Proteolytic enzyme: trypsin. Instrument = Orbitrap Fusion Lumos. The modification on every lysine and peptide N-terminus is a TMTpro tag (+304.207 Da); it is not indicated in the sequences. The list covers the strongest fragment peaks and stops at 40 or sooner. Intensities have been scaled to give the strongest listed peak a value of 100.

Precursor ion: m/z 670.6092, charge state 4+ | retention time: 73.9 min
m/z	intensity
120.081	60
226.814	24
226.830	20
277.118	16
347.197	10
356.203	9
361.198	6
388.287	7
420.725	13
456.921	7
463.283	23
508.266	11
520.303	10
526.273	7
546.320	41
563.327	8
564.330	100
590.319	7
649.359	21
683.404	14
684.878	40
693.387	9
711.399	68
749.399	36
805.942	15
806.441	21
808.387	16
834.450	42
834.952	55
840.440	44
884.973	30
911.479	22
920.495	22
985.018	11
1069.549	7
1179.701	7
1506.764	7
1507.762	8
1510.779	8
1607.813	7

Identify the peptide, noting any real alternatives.
* GTTFEATGLEAGKHYFWR [0.99]

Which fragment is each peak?
120.08 is imm(F), 277.12 is int FE, 361.20 is y2, 456.92 is y8 3+, 463.28 is b2, 508.27 is y3, 546.32 is b3-H2O, 564.33 is b3, 590.32 is y12 3+, 649.36 is y7 2+, 683.40 is a4, 684.88 is y8 2+, 693.39 is b4-H2O, 711.40 is b4, 749.40 is y9 2+, 805.94 is y10 2+, 806.44 is y10 2+ isotope, 808.39 is y5, 834.45 is y11 2+, 834.95 is y11 2+ isotope, 840.44 is b5, 884.97 is y12 2+, 911.48 is b6, 920.50 is y13 2+, 985.02 is y14 2+, 1069.55 is b8

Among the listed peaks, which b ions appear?
b2, b3, b4, b5, b6 and b8.

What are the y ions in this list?
y2, y3, y5, y7, y8, y9, y10, y11, y12, y13 and y14.

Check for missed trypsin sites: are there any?
The missed-cleavage count is 1, with no cut after K13.